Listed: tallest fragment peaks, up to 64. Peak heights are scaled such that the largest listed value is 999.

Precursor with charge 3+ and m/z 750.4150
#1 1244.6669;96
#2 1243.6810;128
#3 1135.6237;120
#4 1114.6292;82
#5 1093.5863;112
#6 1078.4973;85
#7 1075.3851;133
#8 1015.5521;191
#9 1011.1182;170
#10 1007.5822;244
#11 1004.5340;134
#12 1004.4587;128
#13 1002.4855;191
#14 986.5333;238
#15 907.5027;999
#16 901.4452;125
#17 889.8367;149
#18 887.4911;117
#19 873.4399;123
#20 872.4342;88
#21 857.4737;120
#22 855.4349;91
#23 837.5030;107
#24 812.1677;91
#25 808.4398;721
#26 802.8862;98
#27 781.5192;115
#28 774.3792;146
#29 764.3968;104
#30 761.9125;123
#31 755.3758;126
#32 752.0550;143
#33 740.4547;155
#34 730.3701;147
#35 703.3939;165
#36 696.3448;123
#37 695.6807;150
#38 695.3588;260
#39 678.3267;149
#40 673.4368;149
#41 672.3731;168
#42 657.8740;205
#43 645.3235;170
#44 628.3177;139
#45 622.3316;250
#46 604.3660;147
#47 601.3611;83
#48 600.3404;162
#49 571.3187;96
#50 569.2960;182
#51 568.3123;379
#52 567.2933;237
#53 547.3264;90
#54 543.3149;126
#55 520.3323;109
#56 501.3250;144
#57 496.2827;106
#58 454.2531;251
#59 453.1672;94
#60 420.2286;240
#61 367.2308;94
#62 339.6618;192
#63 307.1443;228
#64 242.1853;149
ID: IKPLGFTEEVEVVLQFIC[+57.0215]K 99%
Modified residues: carbamidomethylation on C18; Matched intensity: 44%; Bond coverage: 10 of 18; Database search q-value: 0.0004; Source protein: Integrin beta-1 (Itgb1, P09055); Location: 445-463; Protein's organism: Mus musculus; Measured neutral mass: 2248.223 Da
Matched peaks:
  242.19 b(2)+
  307.14 y(2)+
  339.66 y(5)-NH3++
  420.23 y(3)+
  454.25 y(7)++
  567.29 y(4)+
  568.31 y(9)++
  622.33 b(11)++
  645.32 int. PLGFTE
  678.33 y(5)-NH3+
  695.36 y(5)+
  808.44 y(6)+
  907.50 y(7)+
  1004.53 y(17)++
  1015.55 b(9)+
  1114.63 b(10)+
  1135.62 y(9)+
  1243.68 b(11)+

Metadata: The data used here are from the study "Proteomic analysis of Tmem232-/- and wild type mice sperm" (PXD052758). Sample species: Mus musculus. Sample details: material: sperm from caudal epididymis; time: 8 weeks old; multiplexed genotypes: Tmem232 knockout and wild type. Proteins were digested with trypsin. Measurements were performed with timsTOF Pro as the instrument. Processing: isotope clusters collapsed and converted to charge 1; other peaks left as measured.